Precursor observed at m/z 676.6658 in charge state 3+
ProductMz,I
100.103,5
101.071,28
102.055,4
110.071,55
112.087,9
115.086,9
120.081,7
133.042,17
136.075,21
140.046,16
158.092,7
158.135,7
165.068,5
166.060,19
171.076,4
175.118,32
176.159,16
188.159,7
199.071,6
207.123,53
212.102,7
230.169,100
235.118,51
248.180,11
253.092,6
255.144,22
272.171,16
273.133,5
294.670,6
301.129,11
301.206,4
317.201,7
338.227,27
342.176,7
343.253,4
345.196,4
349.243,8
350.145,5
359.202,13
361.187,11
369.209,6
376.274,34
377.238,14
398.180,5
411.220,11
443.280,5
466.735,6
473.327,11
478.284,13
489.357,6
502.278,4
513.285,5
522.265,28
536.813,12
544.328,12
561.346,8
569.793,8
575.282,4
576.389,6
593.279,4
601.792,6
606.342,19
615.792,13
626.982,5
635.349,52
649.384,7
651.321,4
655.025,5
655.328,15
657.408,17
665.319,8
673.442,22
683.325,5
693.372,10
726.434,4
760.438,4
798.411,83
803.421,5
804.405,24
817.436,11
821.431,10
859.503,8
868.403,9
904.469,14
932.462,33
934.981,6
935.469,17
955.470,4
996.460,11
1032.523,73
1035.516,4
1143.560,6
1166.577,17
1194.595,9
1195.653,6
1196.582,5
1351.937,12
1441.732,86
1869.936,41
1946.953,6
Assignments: 175.12 -> y1 +R; 272.17 -> y2 +P; 359.20 -> y3 +S; 522.27 -> y4 +Y; 635.35 -> y5 +I; 798.41 -> y6 +Y; 935.47 -> y7 +H; 1032.52 -> y8 +P; 377.24 -> b1 +[TMT6plex]-F; 478.28 -> b2 +T; 606.34 -> b3 +Q; 868.40 -> b5 +DM[Oxidation]; 996.46 -> b6 +Q; 615.79 -> b8^2 +PH; 158.09 -> y1-17; 255.14 -> y2-17; 342.18 -> y3-17; 1143.56 -> y9-17; 804.41 -> b5-64; 932.46 -> b6-64; 1166.58 -> b8-64; 349.24 -> a1; 655.33 -> parent-64^3; 398.18 -> PHY internal; 101.07 -> Q immonium; 110.07 -> H immonium; 112.09 -> R-17 immonium; 120.08 -> F immonium; 136.08 -> Y immonium; 230.17 -> cleaved tag
Putative IDs: {"[TMT6plex]-FTQDM[Oxidation]QPHYIYSPR": 0.99}
PTMs: a TMT 6/10/11-plex tag on the N-terminus and oxidation on M5 | Elemental formula: C89[13C]4H135N22[15N]O26S | Theoretical neutral mass: 2026.9774 Da | Intensity explained: 49% | Precursor neutral mass: 2026.976 Da

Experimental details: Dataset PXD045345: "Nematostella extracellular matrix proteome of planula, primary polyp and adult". This sample is of Nematostella vectensis origin. Conditions of this sample: material: decellularized mesoglea (extracellular matrix). Digested with trypsin. The mass spectrometer used for acquisition was Q Exactive.